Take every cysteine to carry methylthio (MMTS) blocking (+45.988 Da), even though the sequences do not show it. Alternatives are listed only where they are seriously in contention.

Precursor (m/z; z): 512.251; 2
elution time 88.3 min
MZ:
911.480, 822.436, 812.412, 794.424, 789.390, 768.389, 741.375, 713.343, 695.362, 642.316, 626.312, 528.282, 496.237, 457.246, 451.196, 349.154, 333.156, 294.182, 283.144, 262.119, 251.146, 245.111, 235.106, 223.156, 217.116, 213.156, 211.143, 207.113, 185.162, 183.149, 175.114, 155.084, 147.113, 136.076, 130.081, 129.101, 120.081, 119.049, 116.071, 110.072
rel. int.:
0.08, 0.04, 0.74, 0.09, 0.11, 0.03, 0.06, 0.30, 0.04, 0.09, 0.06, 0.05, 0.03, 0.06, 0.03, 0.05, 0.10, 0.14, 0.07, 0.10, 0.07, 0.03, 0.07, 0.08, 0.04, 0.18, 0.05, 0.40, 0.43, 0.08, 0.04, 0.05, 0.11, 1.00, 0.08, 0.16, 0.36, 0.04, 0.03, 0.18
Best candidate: AYFNAYFK, probability 99%
Molecular formula: C52H66N10O12 | Theoretical neutral mass: 1022.4862 Da | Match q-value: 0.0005 | Precursor neutral mass: 1022.487 Da | Order not fixed by the main ion series: A1-Y2
Interpreted peaks:
| m/z | ion |
|---|---|
| 120.081 | imm. F |
| 129.101 | y1-H2O |
| 136.076 | imm. Y |
| 147.113 | y1 |
| 207.113 | a2 |
| 235.106 | b2 |
| 262.119 | int FN |
| 294.182 | y2 |
| 333.156 | int FNA |
| 457.246 | y3 |
| 528.282 | y4 |
| 642.316 | y5 |
| 789.390 | y6 |

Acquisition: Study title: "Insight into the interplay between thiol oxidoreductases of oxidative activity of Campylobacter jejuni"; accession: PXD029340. Source organism: Campylobacter jejuni subsp. jejuni 81116. The sample: strain: 81116; genome: CP000814; material: cells; extract: periplasmic proteins (osmotic shock, TCA precipitation); medium: BHI with 5% fetal bovine serum; time: 16-18 h; setting: microaerobic, 37 °C. Protease used: trypsin. Instrument = Q Exactive.